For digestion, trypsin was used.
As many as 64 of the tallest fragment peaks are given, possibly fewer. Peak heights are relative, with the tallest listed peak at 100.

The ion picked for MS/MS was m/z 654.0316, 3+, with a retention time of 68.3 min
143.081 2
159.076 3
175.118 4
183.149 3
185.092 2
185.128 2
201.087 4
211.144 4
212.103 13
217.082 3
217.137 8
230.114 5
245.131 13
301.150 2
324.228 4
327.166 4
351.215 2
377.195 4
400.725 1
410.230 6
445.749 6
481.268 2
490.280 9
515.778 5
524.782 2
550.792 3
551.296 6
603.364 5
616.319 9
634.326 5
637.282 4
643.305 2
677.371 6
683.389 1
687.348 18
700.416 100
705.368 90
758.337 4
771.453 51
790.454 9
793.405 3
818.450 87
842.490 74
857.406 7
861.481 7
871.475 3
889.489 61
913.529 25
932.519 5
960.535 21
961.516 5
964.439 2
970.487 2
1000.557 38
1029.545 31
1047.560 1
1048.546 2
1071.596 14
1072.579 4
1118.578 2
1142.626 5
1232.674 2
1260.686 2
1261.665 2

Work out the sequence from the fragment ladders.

The uncharged mass of the precursor at m/z 654.0316 (3+) is 1959.073 Da.

Take water plus a proton (19.018) as the start and read the y series from the C-terminus:
y1 175.118: +156.100 = R
y3 377.195: +202.077 = a gap (could be A + M, or D + S, or T + T, in either order)
y4 490.280: +113.085 = L/I
y5 603.364: +113.084 = L/I
y6 700.416: +97.052 = P
y7 771.453: +71.037 = A
y8 842.490: +71.037 = A
y9 913.529: +71.039 = A
y10 1000.557: +87.028 = S
y11 1071.596: +71.039 = A
y12 1142.626: +71.030 = A
From the last y ion to the intact peptide (MH+): 817.45 = a gap, left open

Beginning at a proton (1.007), read the b ions from the N-terminus:
b(n) 634.326: +633.319 = a gap, left open
b(n) 705.368: +71.042 = A
b(n) 818.450: +113.082 = L/I
b(n) 889.489: +71.039 = A
b(n) 960.535: +71.046 = A
b(n) 1047.560: +87.025 = S

These singly charged ions give only part of the sequence: [633.319]ALAASAAAPLL[202.077]R. Read L as L or I.

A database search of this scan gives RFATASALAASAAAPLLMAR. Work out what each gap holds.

RFATAS weighs 633.323, for the gap of 633.319.
MA weighs 202.078, for the gap of 202.077.
Whole peptide: calculated 1959.072 Da, measured 1959.073.

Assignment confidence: confident
Identified fragments:
mz,ion
700.42,y6
705.37,b7
818.45,b8
842.49,y8
889.49,b9
771.45,y7
1000.56,y10
1029.55,b11-H2O
913.53,y9
960.54,b10
687.35,b7-H2O
1071.60,y11
245.13,int. LM
212.10,int. ASA-H2O
616.32,b6-H2O
790.45,a8
490.28,y4
217.14,int. LM-CO
677.37,a7
603.36,y5
634.33,b6
230.11,int. ASA
1142.63,y12
211.14,int. PL
175.12,y1
377.20,y3
324.23,int. PLL
183.15,int. PL-CO
871.48,b9-H2O
550.79,b12-H2O++
159.08,int. AS
185.13,int. AL
301.15,int. AASA
143.08,int. AA
683.39,y6-NH3
1047.56,b11
400.73,b8-H2O++